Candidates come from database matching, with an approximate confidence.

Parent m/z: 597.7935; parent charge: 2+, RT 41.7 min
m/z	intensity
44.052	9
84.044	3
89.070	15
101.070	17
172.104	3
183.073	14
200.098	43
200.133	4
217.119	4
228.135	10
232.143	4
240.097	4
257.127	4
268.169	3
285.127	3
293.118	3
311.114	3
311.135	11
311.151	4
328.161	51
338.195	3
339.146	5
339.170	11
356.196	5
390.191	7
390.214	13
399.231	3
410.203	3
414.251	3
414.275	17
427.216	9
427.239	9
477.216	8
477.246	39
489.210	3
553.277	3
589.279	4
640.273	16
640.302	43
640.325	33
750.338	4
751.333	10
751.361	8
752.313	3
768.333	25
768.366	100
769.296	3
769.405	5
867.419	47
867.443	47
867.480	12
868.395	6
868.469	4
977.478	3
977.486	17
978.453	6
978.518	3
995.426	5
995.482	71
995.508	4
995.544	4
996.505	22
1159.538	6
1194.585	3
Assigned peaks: y7 at 768.37 | y9 at 995.48 | b3 at 328.16 | y8 at 867.44 | y6 at 640.30 | b2 at 200.10 | y5 at 477.25 | Imm-Q at 101.07 | b2-17 at 183.07 | y4 at 390.21 | b3-17 at 311.14 | internal QV at 228.14 | y7-17 at 751.33 | b4 at 427.24 | y9-17 at 978.45 | internal QQV at 356.20 | prec-17^2 at 589.28 | y2 at 232.14 | y7-18 at 750.34 | internal QQ at 257.13 | prec at 1194.59 | Imm-Q-17 at 84.04 | y10-18^2 at 553.28 | a4 at 399.23 | y9-18 at 977.48 | a2 at 172.10 | b4-17 at 410.20
What it could be:
#1 AQQVQYSGTGR: 99%
PTMs: none
Source protein: Small ribosomal subunit protein uS9 (rpsI, A5VLH2)
Organism: Limosilactobacillus reuteri
Neutral mass: 1193.572 Da

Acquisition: Conditions of this sample: organism: Lactobacillus reuteri; strain: ATCC 23272; material: cell pellet; time: 60 h growth; medium: MRS broth, anaerobic. For digestion, trypsin was used. Note that the instrument was TripleTOF 5600.